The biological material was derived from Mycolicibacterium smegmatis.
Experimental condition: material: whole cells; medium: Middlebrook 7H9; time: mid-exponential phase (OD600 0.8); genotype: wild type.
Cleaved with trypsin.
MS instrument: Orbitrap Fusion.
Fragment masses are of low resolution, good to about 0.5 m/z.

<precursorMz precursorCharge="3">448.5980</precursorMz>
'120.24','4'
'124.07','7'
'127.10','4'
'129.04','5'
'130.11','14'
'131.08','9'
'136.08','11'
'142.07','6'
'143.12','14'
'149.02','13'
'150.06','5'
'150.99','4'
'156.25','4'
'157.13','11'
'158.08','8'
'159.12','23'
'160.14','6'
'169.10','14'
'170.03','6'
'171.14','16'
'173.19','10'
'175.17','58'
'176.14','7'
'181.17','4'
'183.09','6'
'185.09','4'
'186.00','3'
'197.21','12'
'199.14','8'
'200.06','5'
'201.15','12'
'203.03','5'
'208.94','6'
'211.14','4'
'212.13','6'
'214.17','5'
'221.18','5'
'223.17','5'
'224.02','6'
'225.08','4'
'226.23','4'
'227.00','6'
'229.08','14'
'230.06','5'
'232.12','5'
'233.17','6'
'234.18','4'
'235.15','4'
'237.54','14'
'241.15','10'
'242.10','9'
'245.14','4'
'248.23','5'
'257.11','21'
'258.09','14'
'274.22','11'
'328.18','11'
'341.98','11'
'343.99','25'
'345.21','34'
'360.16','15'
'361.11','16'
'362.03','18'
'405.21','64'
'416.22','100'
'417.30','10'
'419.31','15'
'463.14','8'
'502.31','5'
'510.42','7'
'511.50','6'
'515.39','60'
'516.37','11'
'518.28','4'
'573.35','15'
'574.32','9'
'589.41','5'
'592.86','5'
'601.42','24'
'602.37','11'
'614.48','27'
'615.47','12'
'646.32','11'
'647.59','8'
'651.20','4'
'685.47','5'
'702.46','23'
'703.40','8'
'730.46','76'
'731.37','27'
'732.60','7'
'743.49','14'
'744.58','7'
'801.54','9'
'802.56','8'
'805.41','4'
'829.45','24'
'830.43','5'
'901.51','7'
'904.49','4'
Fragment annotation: 175.17 y1, 274.22 y2, 345.21 y3, 173.19 y3++, 416.22 y4, 515.39 y5, 614.48 y6, 743.49 y7, 405.21 b3, 502.31 b4, 601.42 b5, 730.46 b6, 829.45 b7, 157.13 y1-H2O, 241.15 b2-NH3, 573.35 a5, 417.30 y4 isotope, 516.37 y5 isotope, 602.37 b5 isotope, 615.47 y6 isotope, 731.37 b6 isotope, 744.58 y7 isotope, 830.43 b7 isotope
Possible peptides:
1. TRFPVEVVAAVR [almost certain, 99%]
Elemental formula: C61H102N18O16 | Calculated mass: 1342.7721 Da | Precursor mass error: +0.0 ppm | Intensity explained: 49% | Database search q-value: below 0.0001 | Source protein: Oxidoreductase (MSMEG_3137, A0QX14) | Protein positions: 201-212 | Stretches of unproven order: T1-F3